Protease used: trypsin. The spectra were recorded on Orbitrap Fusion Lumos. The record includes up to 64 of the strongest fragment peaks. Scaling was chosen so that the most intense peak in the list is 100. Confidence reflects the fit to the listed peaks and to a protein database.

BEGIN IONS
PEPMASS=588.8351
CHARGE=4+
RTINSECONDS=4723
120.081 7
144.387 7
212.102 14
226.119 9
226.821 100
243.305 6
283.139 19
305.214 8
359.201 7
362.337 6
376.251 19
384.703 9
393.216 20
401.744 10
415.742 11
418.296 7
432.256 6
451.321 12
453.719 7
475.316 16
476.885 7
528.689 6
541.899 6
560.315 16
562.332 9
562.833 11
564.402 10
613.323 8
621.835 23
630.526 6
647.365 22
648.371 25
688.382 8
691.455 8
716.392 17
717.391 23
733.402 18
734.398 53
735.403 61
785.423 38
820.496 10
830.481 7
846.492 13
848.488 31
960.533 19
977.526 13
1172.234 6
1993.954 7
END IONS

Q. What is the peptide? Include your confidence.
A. (tmtpro)-LEEGLNPNAILVPQQGVTR, 99%

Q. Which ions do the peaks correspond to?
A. 785.423 (y7), 648.371 (y12 2+), 393.216 (y7 2+), 283.139 (PNA internal), 960.533 (b6), 733.402 (b4), 560.315 (y5), 846.492 (b5), 384.703 (y7-NH3 2+), 305.214 (whole tag), 688.382 (y6), 418.296 (b1), 432.256 (y4)

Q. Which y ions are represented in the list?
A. y4, y5, y6, y7 and y12.